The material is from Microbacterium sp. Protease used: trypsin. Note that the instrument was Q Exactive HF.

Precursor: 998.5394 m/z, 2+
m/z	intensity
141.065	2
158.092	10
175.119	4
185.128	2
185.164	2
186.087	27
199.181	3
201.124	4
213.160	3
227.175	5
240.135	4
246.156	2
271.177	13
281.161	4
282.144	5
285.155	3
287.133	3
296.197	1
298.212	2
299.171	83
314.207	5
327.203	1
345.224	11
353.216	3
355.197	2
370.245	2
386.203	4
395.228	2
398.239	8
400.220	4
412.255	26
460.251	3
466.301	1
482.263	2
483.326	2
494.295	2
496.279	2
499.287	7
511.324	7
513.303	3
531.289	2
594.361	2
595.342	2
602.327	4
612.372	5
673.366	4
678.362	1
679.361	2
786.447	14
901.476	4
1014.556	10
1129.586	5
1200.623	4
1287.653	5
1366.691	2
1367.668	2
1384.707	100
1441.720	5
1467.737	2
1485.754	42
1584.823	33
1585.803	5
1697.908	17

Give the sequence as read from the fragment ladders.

With a charge of 2+, the precursor at m/z 998.5394 amounts to 1995.064 Da as a neutral molecule.

y ladder from the C-terminus, baseline water + proton = 19.018:
y1 175.119: +156.101 = R
y2 246.156: +71.037 = A
y3 345.224: +99.068 = V
y4 460.251: +115.027 = D
y5 531.289: +71.038 = A
y6 602.327: +71.038 = A
y7 673.366: +71.039 = A
y8 786.447: +113.081 = L/I
y9 901.476: +115.029 = D
y10 1014.556: +113.080 = L/I
y11 1129.586: +115.030 = D
y12 1200.623: +71.037 = A
y13 1287.653: +87.030 = S
y14 1384.707: +97.054 = P
y15 1485.754: +101.047 = T
y16 1584.823: +99.069 = V
y17 1697.908: +113.085 = L/I
Taking the last y ion from MH+ leaves 298.16 = a gap, not read here

The b ions, taken from the N-terminus, build up from a proton (1.007):
b2 186.087: +185.080 = tentatively A + N, or G + Q, order unknown
b3 299.171: +113.084 = L/I
b4 412.255: +113.084 = L/I
b5 511.324: +99.069 = V
b6 612.372: +101.048 = T

Sequence with mass gaps: {185.080}LLVTPSADLDLAAADVAR. L stands for leucine or isoleucine, which have the same mass.

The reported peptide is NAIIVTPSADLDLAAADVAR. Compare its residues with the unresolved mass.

NA accounts for the 185.080 gap (calc. 185.080).
Total: 1995.064 Da calculated, 1995.064 Da from the precursor.

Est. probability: 0.99
Ion assignments: y1 (175.119), y2 (246.156), y3 (345.224), y4 (460.251), y5 (531.289), y6 (602.327), y7 (673.366), y8 (786.447), y9 (901.476), y10 (1014.556), y11 (1129.586), y12 (1200.623), y13 (1287.653), y14 (1384.707), y15 (1485.754), y16 (1584.823), y17 (1697.908), b2 (186.087), b3 (299.171), b4 (412.255), b5 (511.324), b6 (612.372), y14-H2O (1366.691), y14-NH3 (1367.668), y15-H2O (1467.737), b3-H2O (281.161), b3-NH3 (282.144), b4-NH3 (395.228), b5-NH3 (494.295), b6-H2O (594.361), b6-NH3 (595.342), a2 (158.092), a3 (271.177), a5 (483.326), internal AI (185.128), internal IV-CO (185.164), internal II-CO (199.181), internal VT (201.124), internal IV (213.160), internal II (227.175), internal IVT-H2O (296.197), internal AII (298.212), internal IVT (314.207), internal LAAA (327.203)